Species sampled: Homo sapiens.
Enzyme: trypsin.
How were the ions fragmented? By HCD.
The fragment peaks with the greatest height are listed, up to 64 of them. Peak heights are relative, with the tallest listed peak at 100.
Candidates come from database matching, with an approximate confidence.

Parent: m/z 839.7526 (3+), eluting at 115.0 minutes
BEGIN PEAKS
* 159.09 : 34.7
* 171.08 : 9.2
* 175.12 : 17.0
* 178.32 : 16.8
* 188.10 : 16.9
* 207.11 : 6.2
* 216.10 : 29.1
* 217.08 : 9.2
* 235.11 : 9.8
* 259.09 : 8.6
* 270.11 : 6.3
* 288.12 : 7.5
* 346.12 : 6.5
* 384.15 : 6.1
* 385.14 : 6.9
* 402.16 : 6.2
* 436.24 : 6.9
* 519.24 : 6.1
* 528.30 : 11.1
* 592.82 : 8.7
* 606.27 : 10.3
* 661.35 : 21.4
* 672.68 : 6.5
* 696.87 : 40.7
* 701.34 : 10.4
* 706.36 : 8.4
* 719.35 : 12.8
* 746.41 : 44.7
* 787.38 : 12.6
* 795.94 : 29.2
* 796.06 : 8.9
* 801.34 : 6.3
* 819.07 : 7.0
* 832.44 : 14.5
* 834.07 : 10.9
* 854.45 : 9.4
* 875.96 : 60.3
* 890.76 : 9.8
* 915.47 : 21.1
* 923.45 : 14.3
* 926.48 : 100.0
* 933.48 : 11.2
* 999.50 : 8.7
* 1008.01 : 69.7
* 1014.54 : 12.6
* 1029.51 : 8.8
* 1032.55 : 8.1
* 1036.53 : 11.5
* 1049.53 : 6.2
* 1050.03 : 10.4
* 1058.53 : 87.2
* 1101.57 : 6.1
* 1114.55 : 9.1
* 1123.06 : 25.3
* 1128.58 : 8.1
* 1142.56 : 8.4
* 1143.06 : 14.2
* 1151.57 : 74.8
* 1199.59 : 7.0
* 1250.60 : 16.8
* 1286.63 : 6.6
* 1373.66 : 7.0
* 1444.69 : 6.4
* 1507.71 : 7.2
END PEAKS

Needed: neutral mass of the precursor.
By the relation M = (m/z − 1.00728) × 3, M is 2516.236 Da.

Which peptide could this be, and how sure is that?
NTGETYTC[Carbamidomethyl]VVAHEALPNRVTER (prob. 90%)

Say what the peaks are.
y1 = 175.12; y7++ = 436.24; y9++ = 528.30; y10++ = 592.82; y11++ = 661.35; y12++ = 696.87; y13++ = 746.41; y14++ = 795.94; y15++ = 875.96; y16++ = 926.48; y17++ = 1008.01; y18++ = 1058.53; y19++ = 1123.06; y20++ = 1151.57; b2 = 216.10; b4 = 402.16; y7-NH3 = 854.45; y17-NH3++ = 999.50; y18-H2O++ = 1049.53; y18-NH3++ = 1050.03; y19-NH3++ = 1114.55; y20-H2O++ = 1142.56; y20-NH3++ = 1143.06; b4-H2O = 384.15; b4-NH3 = 385.14; a2 = 188.10; p-NH3+++ = 834.07; TGE-H2O internal = 270.11; TGE internal = 288.12

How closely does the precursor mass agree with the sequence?
The deviation from the calculated m/z of 839.7432 is +11.2 ppm.

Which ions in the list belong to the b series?
b2 and b4.

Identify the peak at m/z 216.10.
You are looking at b2 at m/z 216.10, which corresponds to the first 2 residues (NT), charge 1+.